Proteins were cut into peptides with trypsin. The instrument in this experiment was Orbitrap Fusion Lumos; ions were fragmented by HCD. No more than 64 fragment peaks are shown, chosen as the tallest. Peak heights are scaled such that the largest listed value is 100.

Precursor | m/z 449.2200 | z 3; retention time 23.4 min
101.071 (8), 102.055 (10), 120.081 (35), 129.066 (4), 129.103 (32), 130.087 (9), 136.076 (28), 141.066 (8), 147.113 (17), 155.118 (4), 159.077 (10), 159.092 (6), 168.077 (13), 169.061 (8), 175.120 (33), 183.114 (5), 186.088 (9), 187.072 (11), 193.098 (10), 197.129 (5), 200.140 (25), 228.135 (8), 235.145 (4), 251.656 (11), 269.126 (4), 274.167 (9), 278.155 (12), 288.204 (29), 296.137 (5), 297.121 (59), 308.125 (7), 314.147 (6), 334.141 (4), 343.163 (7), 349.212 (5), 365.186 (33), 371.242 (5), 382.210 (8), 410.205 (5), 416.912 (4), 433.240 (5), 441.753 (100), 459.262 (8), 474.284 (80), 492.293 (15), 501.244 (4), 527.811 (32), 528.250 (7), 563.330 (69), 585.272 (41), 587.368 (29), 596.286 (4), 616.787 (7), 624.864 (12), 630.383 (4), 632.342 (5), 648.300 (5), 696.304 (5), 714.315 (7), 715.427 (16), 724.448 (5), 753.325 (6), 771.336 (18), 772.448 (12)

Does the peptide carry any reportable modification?
No, nothing to report.

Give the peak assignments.
102.06 immonium E, 120.08 immonium F, 129.10 y1-H2O, 130.09 y1-NH3, 136.08 immonium Y, 147.11 y1, 278.16 y2, 308.13 internal GYS, 334.14 internal DAF, 365.19 y3, 528.25 y4, 585.27 y5, 616.79 y11(2+), 632.34 b6, 696.30 y6-H2O, 714.32 y6, 753.33 y7-H2O, 771.34 y7

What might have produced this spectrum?
IKDAFGEGYSMK
ID confidence: 99%
Not ruled out: nothing close

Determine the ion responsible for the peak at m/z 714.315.
m/z 714.315 corresponds to y6, i.e. the last 6 residues (EGYSMK), charge 1+.

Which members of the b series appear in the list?
b6.